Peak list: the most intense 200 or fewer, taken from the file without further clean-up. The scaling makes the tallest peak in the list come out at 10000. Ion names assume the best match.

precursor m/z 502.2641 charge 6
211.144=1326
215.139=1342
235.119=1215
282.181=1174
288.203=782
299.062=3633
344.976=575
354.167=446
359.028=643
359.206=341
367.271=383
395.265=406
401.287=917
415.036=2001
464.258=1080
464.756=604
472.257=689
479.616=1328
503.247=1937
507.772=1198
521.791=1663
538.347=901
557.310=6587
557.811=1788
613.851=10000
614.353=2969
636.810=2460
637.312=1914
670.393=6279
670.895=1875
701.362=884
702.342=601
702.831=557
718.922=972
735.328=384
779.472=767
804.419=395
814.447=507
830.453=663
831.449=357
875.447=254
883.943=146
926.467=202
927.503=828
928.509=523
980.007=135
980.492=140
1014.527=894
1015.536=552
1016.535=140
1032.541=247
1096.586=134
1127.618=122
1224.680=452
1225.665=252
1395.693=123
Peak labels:
mz,ion
288.203,y2 +LR
401.287,y3 +L
538.347,y4 +H
830.453,y6 +YE
927.503,y7 +P
464.258,y7^2
1014.527,y8 +S
507.772,y8^2
1127.618,y9 +I
1224.680,y10 +P
980.007,y16^2
1032.541,b10-18
1395.693,b13-18
883.943,b16-18^2
215.139,a2
464.756,y7^2 isotope
831.449,y6 isotope
928.509,y7 isotope
1015.536,y8 isotope
1016.535,y8 2nd isotope
Candidates, best first:
1) EIAKSPHSTVPEHHPHPISPYEHLLR	high
Modified residues: none | Monoisotopic mass: 3007.5417 Da | Precursor mass error: -0.2 ppm | Explained intensity: 17% | Bonds covered: 9 of 25 | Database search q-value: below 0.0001 | From protein: Nuclear receptor corepressor 2 (Ncor2, Q9WU42) | Species: Mus musculus | Precursor neutral mass: 3007.541 Da | Order not fixed by the main ion series: E1-V10, P11-H16, Y21-E22, L25-R26

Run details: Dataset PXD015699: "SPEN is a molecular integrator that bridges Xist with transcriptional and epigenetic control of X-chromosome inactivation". Sample organism: Mus musculus. The sample: material: nuclear extract; extract: GFP-trap immunoprecipitate. Protease used: trypsin. Fragmentation was carried out by HCD, with Q Exactive HF-X as the instrument.